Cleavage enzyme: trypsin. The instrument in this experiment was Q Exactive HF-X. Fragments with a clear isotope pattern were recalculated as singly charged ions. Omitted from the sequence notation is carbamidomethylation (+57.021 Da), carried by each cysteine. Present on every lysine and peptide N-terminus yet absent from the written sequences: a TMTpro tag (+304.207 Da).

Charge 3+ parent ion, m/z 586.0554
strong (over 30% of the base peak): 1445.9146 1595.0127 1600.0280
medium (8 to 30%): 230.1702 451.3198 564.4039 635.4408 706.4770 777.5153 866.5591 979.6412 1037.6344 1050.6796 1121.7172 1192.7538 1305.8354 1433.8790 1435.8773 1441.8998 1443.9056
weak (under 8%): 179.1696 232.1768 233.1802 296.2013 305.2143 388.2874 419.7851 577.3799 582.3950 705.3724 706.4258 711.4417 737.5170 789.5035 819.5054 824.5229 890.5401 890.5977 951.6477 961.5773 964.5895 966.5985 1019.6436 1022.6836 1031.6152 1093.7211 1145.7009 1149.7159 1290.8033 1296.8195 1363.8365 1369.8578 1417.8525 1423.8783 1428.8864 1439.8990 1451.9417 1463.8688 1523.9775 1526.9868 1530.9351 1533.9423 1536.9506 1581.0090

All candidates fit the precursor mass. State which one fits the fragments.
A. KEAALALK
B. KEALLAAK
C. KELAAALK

C fits best.

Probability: 0.99
Peak annotations:
- 451.3198: y1
- 564.4039: y2
- 635.4408: y3
- 706.4770: y4
- 777.5153: y5
- 890.5977: y6
- 1019.6436: y7
- 737.5170: b1
- 866.5591: b2
- 979.6412: b3
- 1050.6796: b4
- 1121.7172: b5
- 1192.7538: b6
- 1305.8354: b7
- 951.6477: a3
- 1022.6836: a4
- 1093.7211: a5
- 305.2143: intact tag